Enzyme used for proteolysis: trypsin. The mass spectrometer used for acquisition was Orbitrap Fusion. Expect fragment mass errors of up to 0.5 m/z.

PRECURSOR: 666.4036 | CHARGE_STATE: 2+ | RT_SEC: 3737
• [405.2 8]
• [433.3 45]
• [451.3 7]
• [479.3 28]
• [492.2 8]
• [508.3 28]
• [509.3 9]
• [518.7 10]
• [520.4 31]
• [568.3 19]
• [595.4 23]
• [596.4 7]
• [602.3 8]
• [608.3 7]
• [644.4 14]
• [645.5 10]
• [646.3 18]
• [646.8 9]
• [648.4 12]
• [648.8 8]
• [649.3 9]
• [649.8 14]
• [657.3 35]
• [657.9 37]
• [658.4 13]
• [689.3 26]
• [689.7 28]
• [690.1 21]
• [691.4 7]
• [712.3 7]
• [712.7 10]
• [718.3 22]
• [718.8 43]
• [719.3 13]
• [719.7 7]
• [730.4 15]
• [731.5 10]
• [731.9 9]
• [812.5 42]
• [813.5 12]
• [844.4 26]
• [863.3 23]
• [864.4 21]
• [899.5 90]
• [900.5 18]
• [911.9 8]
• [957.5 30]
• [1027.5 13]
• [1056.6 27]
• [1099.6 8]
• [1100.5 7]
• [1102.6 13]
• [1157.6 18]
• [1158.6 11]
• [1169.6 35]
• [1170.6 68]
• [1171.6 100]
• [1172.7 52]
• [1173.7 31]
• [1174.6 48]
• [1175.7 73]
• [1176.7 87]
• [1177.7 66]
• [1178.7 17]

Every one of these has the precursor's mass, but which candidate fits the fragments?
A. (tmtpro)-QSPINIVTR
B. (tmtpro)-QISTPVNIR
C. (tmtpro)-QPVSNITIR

Candidate A: (tmtpro)-QSPINIVTR. Looking at matched b and y ions, we get 10 for A, 3 for B and 3 for C.

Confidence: confident, 99%
Explained peaks: y8 (899.5), b1 (433.3), y7 (812.5), precursor-H2O(2+) (657.3), b2 (520.4), b6 (957.5), b7 (1056.6), b5 (844.4), y8 iso1 (900.5), b8 (1157.6), b4 (730.4), y7 iso1 (813.5), b8 iso1 (1158.6), y5 (602.3), a2 (492.2), a1 (405.2), b4-H2O (712.3)